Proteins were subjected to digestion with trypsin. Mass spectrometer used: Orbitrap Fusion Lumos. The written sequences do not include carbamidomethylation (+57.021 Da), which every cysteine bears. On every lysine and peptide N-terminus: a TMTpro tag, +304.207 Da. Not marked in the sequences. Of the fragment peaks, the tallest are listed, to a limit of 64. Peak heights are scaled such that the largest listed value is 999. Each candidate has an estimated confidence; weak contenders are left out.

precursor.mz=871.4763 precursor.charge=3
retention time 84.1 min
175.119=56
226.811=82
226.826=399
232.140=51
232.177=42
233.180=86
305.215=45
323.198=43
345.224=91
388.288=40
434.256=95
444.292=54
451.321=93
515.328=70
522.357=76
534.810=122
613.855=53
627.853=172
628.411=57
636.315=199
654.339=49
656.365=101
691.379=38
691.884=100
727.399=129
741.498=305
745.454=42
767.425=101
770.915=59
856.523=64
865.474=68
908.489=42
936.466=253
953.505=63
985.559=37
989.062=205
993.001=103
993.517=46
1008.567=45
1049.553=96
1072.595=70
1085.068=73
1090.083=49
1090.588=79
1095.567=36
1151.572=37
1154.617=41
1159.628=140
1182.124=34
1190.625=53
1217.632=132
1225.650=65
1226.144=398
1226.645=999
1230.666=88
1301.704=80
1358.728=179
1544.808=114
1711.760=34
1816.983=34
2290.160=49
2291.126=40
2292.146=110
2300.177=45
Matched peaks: y1 175.119; y2 232.140; y3 345.224; y4 444.292; y5 515.328; y6 628.411; y7 741.498; y8 856.523; y9 985.559; y10 1072.595; y11 1159.628; y12 1230.666; y13 1301.704; y14 1358.728; y15 1544.808; y16++ 989.062; y18++ 1090.083; b1 434.256; b3 636.315; b4++ 534.810; b5++ 627.853; b6++ 656.365; b7++ 691.884; b8++ 727.399; b9++ 770.915; b12++ 936.466; b13++ 993.001; b14++ 1049.553; b15++ 1085.068; parent-H2O+++ 865.474; whole tag 305.215; y18++ iso1 1090.588
Plausible peptides:
1) ESDKWGAASSEDLLAVIGR	99%
Molecular formula: C102[13C]14H188N26[15N]4O37
Precursor error: -1.2 ppm
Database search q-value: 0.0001
Measured neutral mass: 2611.407 Da
Order taken from the database: S2-D3